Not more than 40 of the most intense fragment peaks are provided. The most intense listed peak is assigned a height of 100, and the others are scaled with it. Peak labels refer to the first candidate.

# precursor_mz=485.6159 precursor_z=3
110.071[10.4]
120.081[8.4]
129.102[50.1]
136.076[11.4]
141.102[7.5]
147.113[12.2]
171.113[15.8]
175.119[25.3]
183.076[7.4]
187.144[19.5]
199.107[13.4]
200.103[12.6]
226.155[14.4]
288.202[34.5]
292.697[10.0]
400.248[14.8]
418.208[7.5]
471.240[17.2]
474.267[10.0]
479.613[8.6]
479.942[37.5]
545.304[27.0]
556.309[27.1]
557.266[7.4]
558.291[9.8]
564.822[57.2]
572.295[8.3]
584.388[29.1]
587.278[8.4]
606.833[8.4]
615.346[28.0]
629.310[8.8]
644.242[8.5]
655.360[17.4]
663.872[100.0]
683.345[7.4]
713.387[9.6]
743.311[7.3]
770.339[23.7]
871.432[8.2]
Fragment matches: int. PT-CO at 171.113 | y(1) at 175.119 | int. PT at 199.107 | b(2) at 226.155 | y(2) at 288.202 | y(4) at 474.267 | parent-H2O+++ at 479.613 | parent-NH3+++ at 479.942 | y(5) at 545.304 | y(10)-NH3++ at 556.309 | y(10)++ at 564.822 | y(11)-NH3++ at 606.833 | y(11)++ at 615.346 | y(12)-NH3++ at 655.360 | y(12)++ at 663.872 | y(6)-NH3 at 713.387
Peptide call: KPTPSTLK[Carbamidomethyl]AGELR
Probability correct: 70%
Next best: something else, probability 30%
Observed mass: 1453.826 Da

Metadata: Taxon: Homo sapiens. Digestion: trypsin. Data were collected on Orbitrap Fusion Lumos.